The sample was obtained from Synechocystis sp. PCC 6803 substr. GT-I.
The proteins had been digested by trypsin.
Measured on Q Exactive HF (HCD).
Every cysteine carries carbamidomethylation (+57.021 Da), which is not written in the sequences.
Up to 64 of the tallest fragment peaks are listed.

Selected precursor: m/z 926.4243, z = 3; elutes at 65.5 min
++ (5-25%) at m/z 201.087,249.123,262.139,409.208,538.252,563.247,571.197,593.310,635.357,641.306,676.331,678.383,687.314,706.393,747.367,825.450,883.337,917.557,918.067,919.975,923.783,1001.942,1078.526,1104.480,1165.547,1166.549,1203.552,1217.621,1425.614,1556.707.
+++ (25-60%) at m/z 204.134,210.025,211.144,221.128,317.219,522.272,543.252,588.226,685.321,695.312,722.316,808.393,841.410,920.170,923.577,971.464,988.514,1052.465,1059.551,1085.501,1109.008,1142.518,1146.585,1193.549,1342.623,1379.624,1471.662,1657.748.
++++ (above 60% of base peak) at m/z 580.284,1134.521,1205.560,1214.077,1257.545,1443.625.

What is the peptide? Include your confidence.
- TFQDALAGCGTVIWN[Deamidated]GPM[Oxidation]GVFEFDK	confident

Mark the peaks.
221.128 a2+ | 249.123 b2+ | 262.139 y2+ | 409.208 y3+ | 538.252 y4+ | 543.252 y9++ | 563.247 b5+ | 676.331 b6+ | 685.321 y5+ | 722.316 y12++ | 747.367 b7+ | 841.410 y7+ | 1078.526 y10-CH4SO+ | 1085.501 y9+ | 1104.480 b11-H2O+ | 1134.521 y21-H2O++ | 1142.518 y10+ | 1193.549 y11-CH4SO+ | 1203.552 b12-H2O+ | 1257.545 y11+ | 1379.624 y12-CH4SO+ | 1425.614 y12-H2O+ | 1443.625 y12+ | 1556.707 y13+

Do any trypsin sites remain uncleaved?
None.

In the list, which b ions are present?
b2, b5, b6 and b7.

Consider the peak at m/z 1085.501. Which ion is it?
The ion y9+ gives the peak at m/z 1085.501; it corresponds to the last 9 residues (PMGVFEFDK), charge 1+.

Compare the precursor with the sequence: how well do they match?
From the calculated m/z, 926.4244, an error of -0.1 ppm follows.